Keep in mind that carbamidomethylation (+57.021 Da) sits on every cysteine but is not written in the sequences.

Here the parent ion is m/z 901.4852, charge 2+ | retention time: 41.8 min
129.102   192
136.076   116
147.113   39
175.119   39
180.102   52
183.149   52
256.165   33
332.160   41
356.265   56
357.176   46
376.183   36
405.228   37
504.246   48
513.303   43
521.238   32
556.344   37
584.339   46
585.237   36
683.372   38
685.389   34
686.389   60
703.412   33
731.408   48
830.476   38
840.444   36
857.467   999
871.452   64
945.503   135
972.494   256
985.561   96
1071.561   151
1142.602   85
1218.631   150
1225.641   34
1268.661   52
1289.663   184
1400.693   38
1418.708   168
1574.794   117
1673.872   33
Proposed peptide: KVGVEAFVDPAGNIVMR (confidence 0.95)
Precursor mass error: +0.1 ppm | Bond coverage: 10 of 16
Marked peaks: {"y1": 175.119, "y3": 405.228, "y8": 857.467, "y9": 972.494, "y10": 1071.561, "y11": 1218.631, "y12": 1289.663, "y13": 1418.708, "y15": 1574.794, "y16": 1673.872, "b5": 513.303, "b6": 584.339, "b7": 731.408, "b8": 830.476, "b9": 945.503, "y8-NH3": 840.444, "y13-H2O": 1400.693, "a6": 556.344, "a7": 703.412, "VGV internal": 256.165, "GVEA internal": 357.176}

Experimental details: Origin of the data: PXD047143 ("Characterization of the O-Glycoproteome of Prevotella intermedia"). Derived from Prevotella intermedia ATCC 25611 = DSM 20706. Sample conditions: strain: ATCC 25611. Proteolysis: trypsin. The spectra were recorded on Orbitrap Fusion Lumos.